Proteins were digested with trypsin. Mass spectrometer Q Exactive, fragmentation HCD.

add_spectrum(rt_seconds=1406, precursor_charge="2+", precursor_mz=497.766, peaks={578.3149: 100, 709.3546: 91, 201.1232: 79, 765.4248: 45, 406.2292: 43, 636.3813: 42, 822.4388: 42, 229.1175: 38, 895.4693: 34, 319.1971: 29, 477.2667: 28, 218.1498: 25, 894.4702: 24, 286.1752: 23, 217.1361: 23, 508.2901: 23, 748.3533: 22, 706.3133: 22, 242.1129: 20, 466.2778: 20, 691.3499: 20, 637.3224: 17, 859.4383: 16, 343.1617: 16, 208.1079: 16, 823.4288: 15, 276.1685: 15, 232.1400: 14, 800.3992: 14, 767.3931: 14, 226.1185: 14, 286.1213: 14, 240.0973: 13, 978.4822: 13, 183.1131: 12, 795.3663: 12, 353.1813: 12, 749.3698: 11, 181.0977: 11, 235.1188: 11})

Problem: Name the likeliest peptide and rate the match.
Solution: TALMTASTAK
Estimated probability: 99%

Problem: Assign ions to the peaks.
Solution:
- y2-17, 201.1232
- y2, 218.1498
- b3, 286.1752
- y3, 319.1971
- y4, 406.2292
- y5, 477.2667
- y6, 578.3149
- y7-18, 691.3499
- y7, 709.3546
- y8, 822.4388